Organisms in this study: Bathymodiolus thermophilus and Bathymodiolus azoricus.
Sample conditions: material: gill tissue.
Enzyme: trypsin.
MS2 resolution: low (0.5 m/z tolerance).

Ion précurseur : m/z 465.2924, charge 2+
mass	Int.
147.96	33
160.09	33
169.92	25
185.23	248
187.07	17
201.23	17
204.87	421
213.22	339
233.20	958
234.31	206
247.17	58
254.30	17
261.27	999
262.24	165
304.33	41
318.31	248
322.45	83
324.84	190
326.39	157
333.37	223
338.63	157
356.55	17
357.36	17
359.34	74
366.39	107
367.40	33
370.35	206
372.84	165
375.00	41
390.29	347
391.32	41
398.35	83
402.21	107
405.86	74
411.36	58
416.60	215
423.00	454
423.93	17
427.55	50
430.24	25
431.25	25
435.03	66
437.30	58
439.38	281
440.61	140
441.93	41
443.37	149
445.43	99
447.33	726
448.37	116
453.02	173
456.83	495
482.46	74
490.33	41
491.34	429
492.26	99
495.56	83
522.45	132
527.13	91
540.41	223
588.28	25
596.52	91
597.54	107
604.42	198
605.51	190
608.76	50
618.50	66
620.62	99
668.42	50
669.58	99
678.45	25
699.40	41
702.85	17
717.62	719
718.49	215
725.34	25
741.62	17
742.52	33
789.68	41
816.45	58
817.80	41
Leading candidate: IVLITGASR
Estimated confidence: 0.99
Modified residues: none
Formula: C41H76N12O12
Calculated mass: 928.5706 Da
Precursor error: -0.3 ppm
Backbone bonds with an ion: 6 of 8
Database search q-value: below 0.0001
Observed mass: 928.570 Da
Peak assignments: y_2 +SR 262.24, y_3 +A 333.37, y_4 +G 390.29, y_5 +T 491.34, y_6 +I 604.42, y_7 +L 717.62, y_7^2+ 359.34, b_2 +IV 213.22, b_3 +L 326.39, b_4 +I 439.38, b_5 +T 540.41, b_6 +G 597.54, b_7 +A 668.42, y_7-H2O 699.40, b_5-H2O 522.45, a_2 185.23, a_4 411.36, y_4 isotope 391.32, y_5 isotope 492.26, y_7 isotope 718.49